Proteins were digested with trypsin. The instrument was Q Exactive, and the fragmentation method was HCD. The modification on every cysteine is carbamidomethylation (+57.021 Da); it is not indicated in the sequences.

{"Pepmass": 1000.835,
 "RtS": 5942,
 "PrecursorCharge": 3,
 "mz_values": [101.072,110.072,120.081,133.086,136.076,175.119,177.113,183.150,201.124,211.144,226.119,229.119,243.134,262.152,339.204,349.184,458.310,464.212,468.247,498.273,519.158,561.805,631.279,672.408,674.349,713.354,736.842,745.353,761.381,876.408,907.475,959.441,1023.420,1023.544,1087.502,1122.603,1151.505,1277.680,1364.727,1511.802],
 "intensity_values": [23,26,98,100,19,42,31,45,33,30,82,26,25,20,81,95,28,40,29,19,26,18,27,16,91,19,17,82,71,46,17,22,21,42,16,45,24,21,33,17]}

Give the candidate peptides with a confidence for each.
EVMQVLSHVVLEFPLQQM[Oxidation]DSPLDSSR - almost certain, 98%

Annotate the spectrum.
101.072: imm. Q; 110.072: imm. H; 120.081: imm. F; 175.119: y1; 183.150: PL-CO internal; 201.124: a2; 211.144: PL internal; 229.119: b2; 243.134: LE internal; 262.152: y2; 339.204: PLQ internal; 349.184: y3; 464.212: y4; 561.805: b10++; 631.279: y11-H2O++; 674.349: y6; 713.354: y13-CH4SO++; 736.842: y13-NH3++; 745.353: y13++; 761.381: y7; 876.408: y8; 959.441: y9-CH4SO; 1087.502: y10-CH4SO; 1122.603: b10; 1151.505: y10; 1364.727: b12; 1511.802: b13